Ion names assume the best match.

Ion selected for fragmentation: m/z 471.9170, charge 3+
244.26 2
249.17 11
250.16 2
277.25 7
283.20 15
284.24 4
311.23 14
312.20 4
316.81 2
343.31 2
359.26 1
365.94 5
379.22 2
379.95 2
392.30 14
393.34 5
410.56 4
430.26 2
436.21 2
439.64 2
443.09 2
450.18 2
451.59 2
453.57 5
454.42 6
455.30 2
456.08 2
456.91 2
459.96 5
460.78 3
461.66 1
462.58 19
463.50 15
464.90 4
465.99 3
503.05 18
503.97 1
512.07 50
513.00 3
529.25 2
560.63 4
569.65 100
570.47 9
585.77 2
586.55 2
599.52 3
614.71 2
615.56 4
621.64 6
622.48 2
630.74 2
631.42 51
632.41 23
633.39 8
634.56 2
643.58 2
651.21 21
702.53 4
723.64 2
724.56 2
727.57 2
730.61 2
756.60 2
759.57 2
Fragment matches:
512.07: y(9)^2
651.21: y(11)^2
277.25: b(2)
392.30: b(3)
249.17: a(2)
569.65: y(10)^2 or b(10)^2
393.34: b(3) isotope
Best match: LYDPTPKPEPTR
Confidence in the match: good
PTMs: none; Elemental formula: C64H100N16O20; Monoisotopic mass: 1412.7300 Da; Backbone bonds with an ion: 3 of 11; Order not fixed by the main ion series: P4-R12

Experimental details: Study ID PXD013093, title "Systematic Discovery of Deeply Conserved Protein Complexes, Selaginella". Source species: Selaginella moellendorffii. Sample conditions: run type: fraction series; material: green tissue; extract: native protein extract, size exclusion chromatography; fraction: SEC fraction 05. The proteins underwent trypsin digestion. MS used: Orbitrap Fusion Lumos. Fragments were measured at unit resolution, so match them within 0.5 m/z.